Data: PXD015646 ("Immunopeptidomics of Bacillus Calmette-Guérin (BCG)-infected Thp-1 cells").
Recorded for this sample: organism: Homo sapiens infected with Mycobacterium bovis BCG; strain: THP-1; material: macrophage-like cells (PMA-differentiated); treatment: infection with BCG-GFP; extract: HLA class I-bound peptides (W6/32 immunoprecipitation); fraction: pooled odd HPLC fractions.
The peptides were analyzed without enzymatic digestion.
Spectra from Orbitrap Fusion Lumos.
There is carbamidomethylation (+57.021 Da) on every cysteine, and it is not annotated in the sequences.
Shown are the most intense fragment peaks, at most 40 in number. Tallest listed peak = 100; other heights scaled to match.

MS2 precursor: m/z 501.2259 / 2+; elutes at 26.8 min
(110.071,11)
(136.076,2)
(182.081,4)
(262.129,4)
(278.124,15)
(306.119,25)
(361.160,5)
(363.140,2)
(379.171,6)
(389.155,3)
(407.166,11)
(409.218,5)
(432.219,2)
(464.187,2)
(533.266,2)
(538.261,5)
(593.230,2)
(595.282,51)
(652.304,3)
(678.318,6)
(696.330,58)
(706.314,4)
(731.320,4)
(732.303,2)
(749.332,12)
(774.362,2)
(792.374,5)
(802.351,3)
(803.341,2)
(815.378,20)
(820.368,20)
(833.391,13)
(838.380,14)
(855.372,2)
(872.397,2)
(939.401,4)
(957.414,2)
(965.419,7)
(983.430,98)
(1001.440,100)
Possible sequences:
* (pyro)-QGHTGERAY | 99%
Chemical formula: C42H60N14O15
Precursor mass error: +1.0 ppm
Explained intensity: 72%
Backbone bonds with an ion: 7 of 8
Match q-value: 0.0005
Observed mass: 1000.437 Da
Order not shown by the fragments: Q1-G2
Labelled peaks: precursor 1001.440; y6 696.330; y5 595.282; b3 306.119; b8 820.368; y7-H2O 815.378; a3 278.124; y7 833.391; b7 749.332; H immonium 110.071; b4 407.166; a4 379.171; y6-H2O 678.318; y3 409.218; y4 538.261; a8 792.374; b7-H2O 731.320; y1 182.081; b4-H2O 389.155; b8-H2O 802.351; Y immonium 136.076; y8-H2O 872.397; b7-NH3 732.303; b6 593.230; b8-NH3 803.341; b5 464.187